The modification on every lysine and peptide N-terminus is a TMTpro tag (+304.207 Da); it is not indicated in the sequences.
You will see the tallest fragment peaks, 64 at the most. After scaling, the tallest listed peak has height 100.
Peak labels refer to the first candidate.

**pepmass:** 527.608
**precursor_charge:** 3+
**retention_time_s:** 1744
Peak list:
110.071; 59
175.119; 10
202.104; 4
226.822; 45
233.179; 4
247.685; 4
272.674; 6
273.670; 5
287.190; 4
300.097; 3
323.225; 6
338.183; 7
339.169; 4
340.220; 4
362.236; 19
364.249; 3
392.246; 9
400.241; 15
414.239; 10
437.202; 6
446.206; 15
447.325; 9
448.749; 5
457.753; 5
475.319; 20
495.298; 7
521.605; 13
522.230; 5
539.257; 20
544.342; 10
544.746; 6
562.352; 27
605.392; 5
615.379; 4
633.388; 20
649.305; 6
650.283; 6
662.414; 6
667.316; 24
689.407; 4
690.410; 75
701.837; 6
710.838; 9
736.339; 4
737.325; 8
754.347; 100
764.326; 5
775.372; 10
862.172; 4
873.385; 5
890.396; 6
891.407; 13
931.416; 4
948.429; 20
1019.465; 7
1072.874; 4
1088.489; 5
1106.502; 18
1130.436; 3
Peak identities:
| m/z | ion |
|---|---|
| 175.119 | y1 |
| 338.183 | y2 |
| 539.257 | y4 |
| 667.316 | y5 |
| 754.347 | y6 |
| 891.407 | y7 |
| 446.206 | y7++ |
| 948.429 | y8 |
| 1019.465 | y9 |
| 1106.502 | y10 |
| 362.236 | b1 |
| 475.319 | b2 |
| 562.352 | b3 |
| 633.388 | b4 |
| 690.410 | b5 |
| 414.239 | b6++ |
| 457.753 | b7++ |
| 522.230 | y4-NH3 |
| 649.305 | y5-H2O |
| 650.283 | y5-NH3 |
| 736.339 | y6-H2O |
| 737.325 | y6-NH3 |
| 437.202 | y7-H2O++ |
| 1088.489 | y10-H2O |
| 544.746 | y10-H2O++ |
| 544.342 | b3-H2O |
| 615.379 | b4-H2O |
| 448.749 | b7-H2O++ |
| 447.325 | a2 |
| 605.392 | a4 |
| 662.414 | a5 |
| 521.605 | prec-H2O+++ |
| 110.071 | H immonium |
Putative peptide: GISAGHSQNSYR
Est. probability: 0.99
Other possibilities: none in contention
Formula: C60[13C]7H106N20[15N]2O22
Theoretical neutral mass: 1579.8028 Da
Intensity explained: 76%
Backbone bonds with an ion: 10 of 11
Precursor neutral mass: 1579.802 Da
Order taken from the database: N9-S10

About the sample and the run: Enzyme: trypsin. Spectra were acquired on Orbitrap Fusion Lumos.